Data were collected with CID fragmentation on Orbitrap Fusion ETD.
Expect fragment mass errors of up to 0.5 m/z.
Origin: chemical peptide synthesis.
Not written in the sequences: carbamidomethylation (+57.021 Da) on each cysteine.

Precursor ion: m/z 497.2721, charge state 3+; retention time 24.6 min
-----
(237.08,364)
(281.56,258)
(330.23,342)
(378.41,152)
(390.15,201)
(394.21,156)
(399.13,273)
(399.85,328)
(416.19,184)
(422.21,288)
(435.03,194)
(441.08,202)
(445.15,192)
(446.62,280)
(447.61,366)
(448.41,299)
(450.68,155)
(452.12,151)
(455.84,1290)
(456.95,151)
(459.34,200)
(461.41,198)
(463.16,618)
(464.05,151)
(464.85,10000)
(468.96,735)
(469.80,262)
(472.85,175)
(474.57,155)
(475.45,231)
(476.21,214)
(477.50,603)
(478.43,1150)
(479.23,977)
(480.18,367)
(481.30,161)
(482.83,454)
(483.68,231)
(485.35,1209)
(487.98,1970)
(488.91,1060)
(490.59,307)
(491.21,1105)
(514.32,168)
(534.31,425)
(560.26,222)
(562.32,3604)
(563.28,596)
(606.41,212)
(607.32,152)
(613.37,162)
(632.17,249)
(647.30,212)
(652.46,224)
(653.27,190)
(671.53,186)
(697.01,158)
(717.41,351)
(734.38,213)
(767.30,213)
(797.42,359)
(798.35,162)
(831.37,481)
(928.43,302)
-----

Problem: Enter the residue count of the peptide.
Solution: Length: 15 residues.

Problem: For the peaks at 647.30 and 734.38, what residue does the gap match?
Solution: Peak-to-peak difference 87.08; matches serine (S), residue mass 87.03.

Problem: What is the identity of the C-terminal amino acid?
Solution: K = lysine.

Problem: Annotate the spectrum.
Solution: 281.56 [b5^2] | 390.15 [y4] | 455.84 [y10-18^2] | 463.16 [b4] | 464.05 [b4 isotope] | 464.85 [y10^2] | 491.21 [parent-18^3] | 560.26 [y6] | 562.32 [b5] | 563.28 [b5 isotope] | 647.30 [y7] | 734.38 [y8] | 831.37 [y9] | 928.43 [y10]

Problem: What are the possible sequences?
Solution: PEVHVPPSSAVSGVK, very high

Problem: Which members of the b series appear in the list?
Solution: b4 and b5.